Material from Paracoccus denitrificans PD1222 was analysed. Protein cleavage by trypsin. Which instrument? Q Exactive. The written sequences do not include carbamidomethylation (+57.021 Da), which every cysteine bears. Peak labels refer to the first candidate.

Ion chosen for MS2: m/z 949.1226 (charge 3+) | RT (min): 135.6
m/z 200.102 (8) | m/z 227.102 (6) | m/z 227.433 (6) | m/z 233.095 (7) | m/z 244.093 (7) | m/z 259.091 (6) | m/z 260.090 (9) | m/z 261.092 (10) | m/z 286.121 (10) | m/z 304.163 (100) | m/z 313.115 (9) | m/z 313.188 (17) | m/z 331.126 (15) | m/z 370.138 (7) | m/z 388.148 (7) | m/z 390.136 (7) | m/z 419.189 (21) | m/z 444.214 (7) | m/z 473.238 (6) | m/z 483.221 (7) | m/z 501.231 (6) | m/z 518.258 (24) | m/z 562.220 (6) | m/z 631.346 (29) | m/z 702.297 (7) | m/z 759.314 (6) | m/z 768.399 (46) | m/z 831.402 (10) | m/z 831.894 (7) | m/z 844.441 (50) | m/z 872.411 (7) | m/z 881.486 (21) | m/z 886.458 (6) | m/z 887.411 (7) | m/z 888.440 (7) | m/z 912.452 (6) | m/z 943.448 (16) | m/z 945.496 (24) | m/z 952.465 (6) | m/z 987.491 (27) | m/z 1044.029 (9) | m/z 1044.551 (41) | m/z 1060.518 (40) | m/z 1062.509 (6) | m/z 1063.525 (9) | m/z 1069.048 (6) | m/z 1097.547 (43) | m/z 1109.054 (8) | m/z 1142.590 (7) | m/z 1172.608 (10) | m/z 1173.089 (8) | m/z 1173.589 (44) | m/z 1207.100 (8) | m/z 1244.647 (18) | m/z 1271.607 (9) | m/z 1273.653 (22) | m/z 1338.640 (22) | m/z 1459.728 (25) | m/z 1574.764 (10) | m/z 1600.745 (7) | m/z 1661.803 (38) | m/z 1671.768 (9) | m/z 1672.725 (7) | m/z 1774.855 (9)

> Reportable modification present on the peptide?
No.

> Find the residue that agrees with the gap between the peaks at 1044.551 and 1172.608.
Gap 128.057: glutamine (Q), residue mass 128.059.

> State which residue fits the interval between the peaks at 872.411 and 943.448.
Observed 71.037, residue mass 71.037, matched to alanine (A).

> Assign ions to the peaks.
304.163: y2
419.189: y3
518.258: y4
631.346: y5
768.399: y6
881.486: y7
1044.551: y8
1172.608: y9
1273.653: y10
1459.728: y11
1574.764: y12
1661.803: y13
831.402: y13^2
1774.855: y14
987.491: y16^2
1044.029: y17^2
1173.089: y19^2
501.231: b6
759.314: b8
872.411: b9
943.448: b10
1271.607: b13
483.221: b6-H2O
473.238: a6
200.102: internal-AQ
244.093: internal-DGA
259.091: internal-EE
260.090: internal-SDG
313.188: internal-LAQ
331.126: internal-SDGA

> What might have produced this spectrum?
#1 GISDGAEELAQLSDWTQYLHLVDER 99%

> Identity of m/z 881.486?
What appears at m/z 881.486 is y7, namely the last 7 residues (LHLVDER), charge 1+.

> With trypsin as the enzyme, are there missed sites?
No, none.

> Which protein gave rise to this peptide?
5'-methylthioadenosine/S-adenosylhomocysteine nucleosidase (Pden_2777, A1B5R7), residues 169 to 193.